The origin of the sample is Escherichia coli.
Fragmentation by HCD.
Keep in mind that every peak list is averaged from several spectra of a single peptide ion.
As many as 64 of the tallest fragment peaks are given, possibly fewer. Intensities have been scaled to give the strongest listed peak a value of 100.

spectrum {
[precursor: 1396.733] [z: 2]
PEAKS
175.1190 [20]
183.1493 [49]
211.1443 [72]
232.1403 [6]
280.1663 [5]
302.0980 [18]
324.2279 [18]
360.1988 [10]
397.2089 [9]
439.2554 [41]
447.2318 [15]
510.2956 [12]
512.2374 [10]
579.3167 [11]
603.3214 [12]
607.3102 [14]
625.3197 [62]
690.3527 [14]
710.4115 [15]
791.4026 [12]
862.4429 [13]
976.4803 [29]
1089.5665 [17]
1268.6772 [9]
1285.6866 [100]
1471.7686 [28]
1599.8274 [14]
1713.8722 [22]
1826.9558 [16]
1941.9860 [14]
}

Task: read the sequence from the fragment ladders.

The precursor has m/z 1396.733 and charge 2+, which gives a neutral mass of 2791.451 Da.

y ladder (C-terminus first), start = water + proton (19.018):
y1 175.1190: +156.1012 = R
y2 232.1403: +57.0213 = G
y 360.1988: +128.0585 = a gap that fits Q, or A + G (order open)
y 447.2318: +87.0330 = S
y 603.3214: +156.0896 = a gap that fits R, or G + V (order open)
y 690.3527: +87.0313 = S
y 791.4026: +101.0499 = T
y 862.4429: +71.0403 = A
y 976.4803: +114.0374 = N
y 1089.5665: +113.0862 = L/I
y 1285.6866: +196.1201 = a gap that fits P + V (order open)
y 1471.7686: +186.0820 = W
y 1599.8274: +128.0588 = Q
y 1713.8722: +114.0448 = N
y 1826.9558: +113.0836 = L/I
y 1941.9860: +115.0302 = D
The gap from the last y ion to the whole peptide (MH+) is 850.47, which corresponds to residues not identified by this step

b series from the N-terminal end, starting value H+ (1.007):
b2 211.1443: +210.1370 = a gap that fits L/I + P (order open)
b3 324.2279: +113.0836 = L/I
b4 439.2554: +115.0275 = D
b5 510.2956: +71.0402 = A
b6 625.3197: +115.0241 = D

From b 625.3197, y 1941.9860 and the neutral mass: 226.16 = tentatively L/I + L/I

Reading, N- to C-terminus: [210.1370]LDAD[226.16]DLNQW[196.1201]LNATS[156.0896]S[128.0585]GR (unresolved stretches are given as masses). L is written for L/I.

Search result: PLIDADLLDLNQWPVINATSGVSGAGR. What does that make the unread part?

210.1370 = PL (calculated 210.137)
226.16 = LL (calculated 226.168)
196.1201 = PV (calculated 196.121)
156.0896 = GV (calculated 156.090)
128.0585 = GA (calculated 128.059)
Calculated mass 2791.450 Da; observed 2791.451 Da.

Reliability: almost certain
Peaks accounted for: y1 at 175.1190, a2 at 183.1493, b2 at 211.1443, y2 at 232.1403, int DAD at 302.0980, b3 at 324.2279, y4 at 360.1988, b4 at 439.2554, y5 at 447.2318, b5 at 510.2956, y7 at 603.3214, b6-H2O at 607.3102, b6 at 625.3197, y8 at 690.3527, y9 at 791.4026, y10 at 862.4429, y11 at 976.4803, y12 at 1089.5665, y14 at 1285.6866, y15 at 1471.7686, y16 at 1599.8274, y17 at 1713.8722, y18 at 1826.9558, y19 at 1941.9860